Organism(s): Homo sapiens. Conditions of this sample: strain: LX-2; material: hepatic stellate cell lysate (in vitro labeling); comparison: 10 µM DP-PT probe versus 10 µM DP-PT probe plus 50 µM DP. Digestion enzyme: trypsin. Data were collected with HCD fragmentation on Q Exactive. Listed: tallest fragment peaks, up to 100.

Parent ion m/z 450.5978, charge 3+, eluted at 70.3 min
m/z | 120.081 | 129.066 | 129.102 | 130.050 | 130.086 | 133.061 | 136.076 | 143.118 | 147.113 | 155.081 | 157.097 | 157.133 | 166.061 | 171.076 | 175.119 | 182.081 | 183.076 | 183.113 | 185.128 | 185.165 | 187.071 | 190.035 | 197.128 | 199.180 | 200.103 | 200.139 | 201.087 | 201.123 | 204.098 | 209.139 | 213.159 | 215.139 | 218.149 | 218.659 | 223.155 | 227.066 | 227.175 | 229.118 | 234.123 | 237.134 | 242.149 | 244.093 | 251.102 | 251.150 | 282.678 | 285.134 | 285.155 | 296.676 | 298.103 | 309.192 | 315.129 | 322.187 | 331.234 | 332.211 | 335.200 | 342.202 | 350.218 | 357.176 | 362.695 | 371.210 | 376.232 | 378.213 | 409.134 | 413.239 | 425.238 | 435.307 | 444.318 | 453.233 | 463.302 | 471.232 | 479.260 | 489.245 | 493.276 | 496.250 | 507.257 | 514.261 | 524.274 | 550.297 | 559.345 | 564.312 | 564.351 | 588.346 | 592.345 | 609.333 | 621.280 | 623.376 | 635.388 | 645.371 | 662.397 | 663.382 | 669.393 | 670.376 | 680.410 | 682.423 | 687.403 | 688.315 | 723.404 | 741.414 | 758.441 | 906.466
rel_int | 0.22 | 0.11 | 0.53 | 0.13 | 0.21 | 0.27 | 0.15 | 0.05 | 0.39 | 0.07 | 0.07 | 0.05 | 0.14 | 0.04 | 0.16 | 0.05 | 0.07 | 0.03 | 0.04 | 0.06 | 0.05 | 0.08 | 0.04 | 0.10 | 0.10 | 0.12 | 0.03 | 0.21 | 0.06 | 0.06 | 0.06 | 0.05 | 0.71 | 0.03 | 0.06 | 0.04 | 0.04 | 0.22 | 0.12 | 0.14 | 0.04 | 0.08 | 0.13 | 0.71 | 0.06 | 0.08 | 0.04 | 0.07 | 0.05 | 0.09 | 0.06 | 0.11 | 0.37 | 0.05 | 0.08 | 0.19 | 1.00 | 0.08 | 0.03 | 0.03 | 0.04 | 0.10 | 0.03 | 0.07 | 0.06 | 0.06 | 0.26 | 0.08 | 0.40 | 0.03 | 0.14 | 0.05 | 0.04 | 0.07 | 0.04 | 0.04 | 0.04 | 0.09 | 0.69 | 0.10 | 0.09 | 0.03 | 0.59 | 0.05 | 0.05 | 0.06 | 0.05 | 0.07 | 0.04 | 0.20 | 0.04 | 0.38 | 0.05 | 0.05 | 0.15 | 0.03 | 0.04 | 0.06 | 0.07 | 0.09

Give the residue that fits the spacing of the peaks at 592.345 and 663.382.
The distance between the peaks is 71.037, which fits the residue mass of alanine (A), 71.037.

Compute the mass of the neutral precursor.
1348.772 Da, the result of (m/z minus 1.00728) times 3.

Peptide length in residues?
Residue count: 12.

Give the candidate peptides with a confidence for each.
- IHVLEAQDLIAK, 0.99

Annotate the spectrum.
147.113 [y1+] | 218.149 [y2+] | 331.234 [y3+] | 444.318 [y4+] | 559.345 [y5+] | 687.403 [y6+] | 758.441 [y7+] | 251.150 [b2+] | 350.218 [b3+] | 463.302 [b4+] | 592.345 [b5+] | 296.676 [b5++] | 663.382 [b6+] | 906.466 [b8+] | 129.102 [y1-H2O+] | 130.086 [y1-NH3+] | 200.139 [y2-H2O+] | 201.123 [y2-NH3+] | 669.393 [y6-H2O+] | 670.376 [y6-NH3+] | 335.200 [y6-H2O++] | 741.414 [y7-NH3+] | 371.210 [y7-NH3++] | 332.211 [b3-H2O+] | 645.371 [b6-H2O+] | 223.155 [a2+] | 435.307 [a4+] | 564.351 [a5+] | 635.388 [a6+] | 157.133 [internal IA-CO] | 183.076 [internal EA-H2O] | 185.128 [internal IA] | 185.165 [internal VL-CO] | 199.180 [internal LI-CO] | 200.103 [internal AQ] | 201.087 [internal EA] | 209.139 [internal HV-CO] | 213.159 [internal VL] | 227.175 [internal LI] | 229.118 [internal DL] | 237.134 [internal HV] | 244.093 [internal QD] | 315.129 [internal AQD] | 342.202 [internal VLE] | 357.176 [internal QDL] | 413.239 [internal VLEA] | 479.260 [internal HVLE]

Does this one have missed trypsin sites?
It has none.